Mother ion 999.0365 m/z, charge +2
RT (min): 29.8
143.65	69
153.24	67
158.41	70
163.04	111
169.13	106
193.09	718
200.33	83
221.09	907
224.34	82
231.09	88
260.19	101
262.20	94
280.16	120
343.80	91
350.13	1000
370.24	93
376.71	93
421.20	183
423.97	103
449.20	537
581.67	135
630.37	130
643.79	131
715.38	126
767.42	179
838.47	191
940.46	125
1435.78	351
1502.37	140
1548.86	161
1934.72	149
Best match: GYEVIVEQQIAHELQLK
Confidence in the match: 0.90
Formula: C90H145N23O28
Matched intensity: 70%
Cleavages seen: 8 of 16
Neutral mass: 1996.058 Da
Explained peaks: 193.09 a2 | 221.09 b2 | 260.19 y2 | 350.13 b3 | 370.24 y3-H2O | 421.20 a4 | 449.20 b4 | 630.37 y5 | 767.42 y6 | 838.47 y7 | 1435.78 y12 | 1548.86 y13

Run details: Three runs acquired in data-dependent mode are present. The peptides result from digestion with trypsin. The peptide ions were fragmented by HCD.